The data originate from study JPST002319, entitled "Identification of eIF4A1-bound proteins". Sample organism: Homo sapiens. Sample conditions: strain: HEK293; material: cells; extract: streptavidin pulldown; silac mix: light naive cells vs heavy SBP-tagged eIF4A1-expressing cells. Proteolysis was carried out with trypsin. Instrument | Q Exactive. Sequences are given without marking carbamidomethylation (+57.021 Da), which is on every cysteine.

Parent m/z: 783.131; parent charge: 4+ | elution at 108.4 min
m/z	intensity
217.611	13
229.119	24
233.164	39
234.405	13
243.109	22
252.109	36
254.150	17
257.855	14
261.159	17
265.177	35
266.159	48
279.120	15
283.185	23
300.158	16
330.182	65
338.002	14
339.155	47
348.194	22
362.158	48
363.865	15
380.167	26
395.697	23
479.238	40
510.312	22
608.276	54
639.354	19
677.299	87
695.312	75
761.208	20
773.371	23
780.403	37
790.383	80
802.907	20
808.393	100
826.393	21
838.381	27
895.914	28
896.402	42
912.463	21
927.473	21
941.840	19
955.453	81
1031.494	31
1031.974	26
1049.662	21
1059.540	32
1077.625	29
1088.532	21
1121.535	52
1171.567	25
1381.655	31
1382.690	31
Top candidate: HNQVESIFLSAIDMYGHQFCIENLQK(+8)
Confidence in the match: 99%
Mods: a heavy SILAC label on K26
Formula: C132[13C]6H209N35[15N]2O42S2
Matched intensity: 74%
Backbone bonds with an ion: 16 of 25
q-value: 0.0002
Protein match: Acetyl-CoA carboxylase 1 (ACACA, Q13085)
Position in protein: 1097-1122
Observed mass: 3128.495 Da
Residues whose order the peaks leave open: H1-N2, S10-I12, M14-Y15, G16-Q18, C20-I21, N23-L24, Q25-K26
Peak identities: VE internal 229.12; IF-CO internal 233.16; NQ internal 243.11; b_2 252.11; IF internal 261.16; y_2-H2O 265.18; y_2-NH3 266.16; y_2 283.19; AID internal 300.16; SIF-H2O internal 330.18; b_6-H2O²⁺ 339.16; SIF internal 348.19; b_3-H2O 362.16; b_3 380.17; b_7-H2O²⁺ 395.70; b_4 479.24; y_4 510.31; b_5 608.28; y_5 639.35; b_6-H2O 677.30; b_6 695.31; a_7 780.40; b_7-H2O 790.38; b_7 808.39; y_13²⁺ 838.38; y_14²⁺ 895.91; y_7 912.46; a_8 927.47; b_8 955.45; y_17²⁺ 1031.49; y_8 1059.54; y_11 1381.66